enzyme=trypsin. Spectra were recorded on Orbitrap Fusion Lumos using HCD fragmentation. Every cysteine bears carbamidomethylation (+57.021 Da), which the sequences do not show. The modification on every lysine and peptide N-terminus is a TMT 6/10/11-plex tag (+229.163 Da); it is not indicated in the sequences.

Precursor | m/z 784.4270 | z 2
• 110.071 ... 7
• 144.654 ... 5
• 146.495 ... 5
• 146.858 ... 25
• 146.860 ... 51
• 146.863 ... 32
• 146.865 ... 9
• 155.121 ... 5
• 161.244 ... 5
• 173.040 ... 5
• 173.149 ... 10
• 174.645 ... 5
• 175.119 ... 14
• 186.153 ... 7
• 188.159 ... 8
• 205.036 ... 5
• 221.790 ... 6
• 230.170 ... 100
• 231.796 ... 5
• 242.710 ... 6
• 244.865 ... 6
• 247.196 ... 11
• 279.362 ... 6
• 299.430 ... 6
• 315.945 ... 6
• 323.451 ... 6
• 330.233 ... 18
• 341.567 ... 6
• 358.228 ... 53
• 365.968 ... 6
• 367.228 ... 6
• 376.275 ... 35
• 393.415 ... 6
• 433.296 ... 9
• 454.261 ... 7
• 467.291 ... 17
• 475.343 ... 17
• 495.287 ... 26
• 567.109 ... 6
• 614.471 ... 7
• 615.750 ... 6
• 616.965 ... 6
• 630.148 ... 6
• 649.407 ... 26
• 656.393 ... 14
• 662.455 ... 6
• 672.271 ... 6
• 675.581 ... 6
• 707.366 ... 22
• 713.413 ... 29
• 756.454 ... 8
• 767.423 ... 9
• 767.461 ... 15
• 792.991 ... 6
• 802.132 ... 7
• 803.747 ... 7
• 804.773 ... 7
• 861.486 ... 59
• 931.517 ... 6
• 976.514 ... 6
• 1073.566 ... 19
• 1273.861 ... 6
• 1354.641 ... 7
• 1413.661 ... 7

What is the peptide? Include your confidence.
QHPDPDSSVK
Chance of being right: 99%

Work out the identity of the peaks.
ion	m/z
immonium H	110.07
cleaved tag	230.17
a1+	330.23
b1+	358.23
y1+	376.28
a2+	467.29
y2+	475.34
b2+	495.29
y4+	649.41
b4+	707.37
y6+	861.49
y7+	976.51
y8+	1073.57

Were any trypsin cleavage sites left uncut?
There are none.